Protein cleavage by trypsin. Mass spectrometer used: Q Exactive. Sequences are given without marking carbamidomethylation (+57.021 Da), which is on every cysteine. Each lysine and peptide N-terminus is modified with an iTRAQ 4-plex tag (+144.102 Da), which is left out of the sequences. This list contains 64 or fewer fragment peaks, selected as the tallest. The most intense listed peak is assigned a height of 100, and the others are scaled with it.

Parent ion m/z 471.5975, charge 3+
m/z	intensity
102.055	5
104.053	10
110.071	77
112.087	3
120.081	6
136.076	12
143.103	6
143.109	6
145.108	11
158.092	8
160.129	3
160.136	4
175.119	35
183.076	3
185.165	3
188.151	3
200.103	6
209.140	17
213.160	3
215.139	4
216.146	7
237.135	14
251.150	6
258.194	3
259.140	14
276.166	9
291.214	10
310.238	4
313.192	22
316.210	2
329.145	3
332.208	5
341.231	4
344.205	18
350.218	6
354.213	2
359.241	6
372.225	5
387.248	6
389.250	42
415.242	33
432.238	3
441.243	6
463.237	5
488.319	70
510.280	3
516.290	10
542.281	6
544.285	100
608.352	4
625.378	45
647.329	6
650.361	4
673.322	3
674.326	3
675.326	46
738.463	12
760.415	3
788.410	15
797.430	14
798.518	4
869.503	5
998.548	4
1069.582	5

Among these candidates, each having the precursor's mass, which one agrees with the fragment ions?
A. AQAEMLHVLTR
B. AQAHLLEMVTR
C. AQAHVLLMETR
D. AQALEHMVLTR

Best fit: A
Compare the matched b and y ions: 17 for A, 7 for B, 7 for C and 10 for D.

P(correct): 0.99
Identified fragments: immonium E at 102.055, immonium M at 104.053, immonium H at 110.071, immonium R-NH3 at 112.087, whole tag at 145.108, y1-NH3 at 158.092, y1 at 175.119, int. VL-CO at 185.165, a1 at 188.151, int. QA at 200.103, int. HV-CO at 209.140, int. VL at 213.160, int. LT at 215.139, b1 at 216.146, int. HV at 237.135, int. LH at 251.150, y2-NH3 at 259.140, y2 at 276.166, y5++ at 313.192, a2 at 316.210, int. QAE at 329.145, b2 at 344.205, int. LHV at 350.218, y3-NH3 at 372.225, a3 at 387.248, y3 at 389.250, b3 at 415.242, b7++ at 463.237, y4 at 488.319, a4 at 516.290, b4 at 544.285, y5-NH3 at 608.352, y5 at 625.378, a5 at 647.329, b5 at 675.326, y6 at 738.463, a6 at 760.415, b6 at 788.410, y7 at 869.503, y8 at 998.548, y9 at 1069.582